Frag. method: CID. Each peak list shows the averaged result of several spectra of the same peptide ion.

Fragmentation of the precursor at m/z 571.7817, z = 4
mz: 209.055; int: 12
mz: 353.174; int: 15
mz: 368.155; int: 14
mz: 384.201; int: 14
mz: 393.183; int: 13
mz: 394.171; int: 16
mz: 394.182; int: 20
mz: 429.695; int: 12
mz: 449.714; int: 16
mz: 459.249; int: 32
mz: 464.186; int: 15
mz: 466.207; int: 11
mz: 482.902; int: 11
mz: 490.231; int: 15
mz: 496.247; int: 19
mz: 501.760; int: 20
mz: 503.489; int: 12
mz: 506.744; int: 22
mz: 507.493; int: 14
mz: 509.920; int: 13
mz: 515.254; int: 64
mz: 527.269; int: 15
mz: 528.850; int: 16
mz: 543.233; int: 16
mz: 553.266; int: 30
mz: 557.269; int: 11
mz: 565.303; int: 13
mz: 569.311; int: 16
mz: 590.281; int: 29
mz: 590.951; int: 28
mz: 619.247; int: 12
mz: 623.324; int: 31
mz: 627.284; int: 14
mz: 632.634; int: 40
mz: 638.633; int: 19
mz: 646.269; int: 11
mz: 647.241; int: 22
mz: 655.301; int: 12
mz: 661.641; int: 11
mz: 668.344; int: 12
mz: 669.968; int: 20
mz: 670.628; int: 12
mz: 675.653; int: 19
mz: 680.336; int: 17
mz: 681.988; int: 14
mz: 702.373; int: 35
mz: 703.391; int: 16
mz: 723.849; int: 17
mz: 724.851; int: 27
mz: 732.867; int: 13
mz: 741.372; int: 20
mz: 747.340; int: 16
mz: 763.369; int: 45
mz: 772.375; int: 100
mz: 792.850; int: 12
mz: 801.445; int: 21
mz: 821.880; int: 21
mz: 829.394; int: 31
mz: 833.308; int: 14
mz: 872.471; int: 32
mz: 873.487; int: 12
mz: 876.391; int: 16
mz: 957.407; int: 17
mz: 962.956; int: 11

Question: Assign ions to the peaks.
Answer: 459.249: y5, 702.373: y7, 801.445: y8, 872.471: y9, 565.303: y11++, 680.336: y13++, 723.849: y14++, 482.902: y14+++, 772.375: y15++, 515.254: y15+++, 829.394: y16++, 553.266: y16+++, 638.633: y18+++, 670.628: b18+++, 763.369: y15-H2O++, 353.174: b3-H2O, 543.233: internal PSDDK, 873.487: y9 M+1

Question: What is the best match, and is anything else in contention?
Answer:
1. ELQQQNPSDDKEAVDKPSGAK: near certain, 99%